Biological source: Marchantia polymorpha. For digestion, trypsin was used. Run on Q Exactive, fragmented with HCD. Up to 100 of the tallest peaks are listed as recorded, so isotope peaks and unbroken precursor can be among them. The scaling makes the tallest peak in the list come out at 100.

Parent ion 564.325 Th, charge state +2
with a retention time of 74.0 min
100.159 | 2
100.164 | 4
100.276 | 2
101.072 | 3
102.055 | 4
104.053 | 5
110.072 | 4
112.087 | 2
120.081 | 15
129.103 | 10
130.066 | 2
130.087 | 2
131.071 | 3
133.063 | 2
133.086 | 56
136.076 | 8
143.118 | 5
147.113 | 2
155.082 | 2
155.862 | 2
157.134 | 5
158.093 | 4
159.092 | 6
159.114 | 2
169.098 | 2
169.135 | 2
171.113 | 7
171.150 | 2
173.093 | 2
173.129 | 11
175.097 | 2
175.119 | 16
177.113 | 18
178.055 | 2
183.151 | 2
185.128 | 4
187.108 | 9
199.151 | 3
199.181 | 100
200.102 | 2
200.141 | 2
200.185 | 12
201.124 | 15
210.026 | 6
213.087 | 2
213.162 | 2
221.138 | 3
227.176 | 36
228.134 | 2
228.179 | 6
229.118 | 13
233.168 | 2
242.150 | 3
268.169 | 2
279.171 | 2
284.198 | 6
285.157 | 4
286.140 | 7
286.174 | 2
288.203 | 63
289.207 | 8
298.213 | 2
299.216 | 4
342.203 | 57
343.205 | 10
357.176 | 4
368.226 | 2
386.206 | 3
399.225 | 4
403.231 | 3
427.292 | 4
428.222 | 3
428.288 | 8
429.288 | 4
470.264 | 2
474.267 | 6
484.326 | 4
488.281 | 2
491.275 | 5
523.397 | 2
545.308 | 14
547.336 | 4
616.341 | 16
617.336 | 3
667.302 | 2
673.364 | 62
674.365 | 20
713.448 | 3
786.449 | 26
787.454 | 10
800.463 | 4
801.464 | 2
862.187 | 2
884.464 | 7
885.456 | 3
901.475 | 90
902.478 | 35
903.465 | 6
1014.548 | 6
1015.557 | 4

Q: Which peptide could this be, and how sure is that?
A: IIDLGAAADLR
Estimated confidence: near certain

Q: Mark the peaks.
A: Imm-R-NH3 = 112.09 | internal LG-CO = 143.12 | y1-NH3 = 158.09 | internal LG = 171.11 | y1 = 175.12 | a2 = 199.18 | internal GAA = 200.10 | a2 13C = 200.19 | internal ID-CO = 201.12 | b2 = 227.18 | b2 13C = 228.18 | internal ID = 229.12 | internal LGA = 242.15 | internal DLG = 286.14 | y2 = 288.20 | y2 13C = 289.21 | b3 = 342.20 | b3 13C = 343.21 | internal DLGA = 357.18 | y3-NH3 = 386.21 | internal IDLG = 399.23 | y3 = 403.23 | y4 = 474.27 | y5 = 545.31 | y6 = 616.34 | y7 = 673.36 | y7 13C = 674.37 | y8 = 786.45 | y8 13C = 787.45 | y9 = 901.48 | y9 13C = 902.48

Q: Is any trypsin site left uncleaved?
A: Missed cleavages: none.

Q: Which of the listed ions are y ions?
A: y1, y2, y3, y4, y5, y6, y7, y8 and y9.

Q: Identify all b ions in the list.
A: b2 and b3.